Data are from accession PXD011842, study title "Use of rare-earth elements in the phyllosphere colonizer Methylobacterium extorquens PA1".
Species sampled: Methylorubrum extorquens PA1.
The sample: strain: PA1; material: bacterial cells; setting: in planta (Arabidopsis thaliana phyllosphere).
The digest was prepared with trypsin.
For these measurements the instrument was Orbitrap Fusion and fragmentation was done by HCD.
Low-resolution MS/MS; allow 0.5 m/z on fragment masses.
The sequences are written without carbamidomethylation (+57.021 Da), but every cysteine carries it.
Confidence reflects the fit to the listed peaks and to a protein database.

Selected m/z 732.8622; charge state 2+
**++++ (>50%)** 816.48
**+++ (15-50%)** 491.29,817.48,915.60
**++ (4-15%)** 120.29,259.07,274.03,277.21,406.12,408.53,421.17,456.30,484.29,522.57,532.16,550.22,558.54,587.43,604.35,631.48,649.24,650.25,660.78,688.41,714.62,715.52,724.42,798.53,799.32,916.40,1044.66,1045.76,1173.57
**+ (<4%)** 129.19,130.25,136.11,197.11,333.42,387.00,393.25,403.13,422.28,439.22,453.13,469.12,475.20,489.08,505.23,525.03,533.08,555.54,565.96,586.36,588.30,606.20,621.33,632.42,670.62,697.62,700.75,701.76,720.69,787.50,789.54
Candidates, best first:
#1 GSFEEVPLDGMRK (confidence 99%)
Modifications: none
Explained intensity: 61%
Backbone bonds with an ion: 6 of 12
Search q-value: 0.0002
Order not shown by the fragments: G1-F3, P7-L8, G10-K13
Peak annotations: 120.29 [imm F], 129.19 [y(1)-H2O], 274.03 [b(3)-H2O], 393.25 [a(4)], 403.13 [b(4)-H2O], 421.17 [b(4)], 491.29 [y(4)], 532.16 [b(5)-H2O], 533.08 [b(5)-H2O 13C], 550.22 [b(5)], 587.43 [y(10)++], 606.20 [y(5)], 621.33 [a(6)], 649.24 [b(6)], 650.25 [b(6) 13C], 798.53 [y(7)-H2O], 799.32 [y(7)-NH3], 816.48 [y(7)], 817.48 [y(7) 13C], 915.60 [y(8)], 1044.66 [y(9)], 1045.76 [y(9) 13C], 1173.57 [y(10)]